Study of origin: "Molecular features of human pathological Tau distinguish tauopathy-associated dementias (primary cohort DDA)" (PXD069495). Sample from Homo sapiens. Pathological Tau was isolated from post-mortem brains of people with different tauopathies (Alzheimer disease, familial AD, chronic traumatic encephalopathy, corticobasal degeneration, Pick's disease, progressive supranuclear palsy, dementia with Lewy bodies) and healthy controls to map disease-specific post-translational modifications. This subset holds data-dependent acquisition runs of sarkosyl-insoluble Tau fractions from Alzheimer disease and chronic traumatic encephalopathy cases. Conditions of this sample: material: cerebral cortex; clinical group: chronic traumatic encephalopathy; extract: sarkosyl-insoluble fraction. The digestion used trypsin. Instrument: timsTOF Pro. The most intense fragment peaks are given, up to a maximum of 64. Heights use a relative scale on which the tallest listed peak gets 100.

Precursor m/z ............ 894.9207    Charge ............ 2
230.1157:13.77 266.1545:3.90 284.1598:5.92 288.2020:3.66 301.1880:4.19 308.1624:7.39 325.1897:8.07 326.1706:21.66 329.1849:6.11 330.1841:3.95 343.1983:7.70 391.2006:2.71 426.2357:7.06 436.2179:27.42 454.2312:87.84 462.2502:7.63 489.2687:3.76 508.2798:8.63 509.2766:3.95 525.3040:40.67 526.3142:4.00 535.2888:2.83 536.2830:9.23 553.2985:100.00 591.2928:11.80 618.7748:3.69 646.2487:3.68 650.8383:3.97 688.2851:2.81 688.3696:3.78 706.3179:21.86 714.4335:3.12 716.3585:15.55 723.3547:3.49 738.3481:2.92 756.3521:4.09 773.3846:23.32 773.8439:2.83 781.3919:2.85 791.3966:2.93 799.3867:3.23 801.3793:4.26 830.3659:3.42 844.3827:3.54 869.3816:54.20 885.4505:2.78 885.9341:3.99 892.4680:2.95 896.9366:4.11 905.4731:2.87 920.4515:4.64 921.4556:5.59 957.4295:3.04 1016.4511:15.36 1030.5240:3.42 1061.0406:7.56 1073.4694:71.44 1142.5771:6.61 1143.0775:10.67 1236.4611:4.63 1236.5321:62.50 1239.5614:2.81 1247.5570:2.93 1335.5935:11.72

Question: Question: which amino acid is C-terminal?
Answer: R, that is, arginine.

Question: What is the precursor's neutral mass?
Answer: 1787.827 Da, the result of (m/z minus 1.00728) times 2.

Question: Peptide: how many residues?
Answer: Its length is 14 residues.

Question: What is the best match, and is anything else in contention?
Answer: [-17.0265]-QITQVYGFYDEC[+71.0371]LR
Estimated probability: 99%

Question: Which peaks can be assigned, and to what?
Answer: 553.2985 = b5, 454.2312 = b4, 1073.4694 = y8, 1236.5321 = y9, 869.3816 = y6, 525.3040 = a5, 436.2179 = b4-H2O, 773.3846 = b7, 706.3179 = y5, 326.1706 = b3, 716.3585 = b6, 1016.4511 = y7, 230.1157 = internal TQ, 591.2928 = y4, 1335.5935 = y10, 325.1897 = internal ITQ-H2O, 343.1983 = internal ITQ, 462.2502 = y3, 308.1624 = b3-H2O, 426.2357 = a4, 920.4515 = b8, 756.3521 = b7-NH3, 688.3696 = a6, 618.7748 = y9++, 288.2020 = y2, 535.2888 = b5-H2O, 773.8439 = y12-H2O++, 391.2006 = internal QVY

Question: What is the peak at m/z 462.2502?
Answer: m/z 462.2502: y3, the last 3 residues (CLR), charge 1+.

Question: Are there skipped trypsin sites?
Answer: Zero missed sites.

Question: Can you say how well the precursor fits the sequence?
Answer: +4.5 ppm, based on a calculated m/z of 894.9167.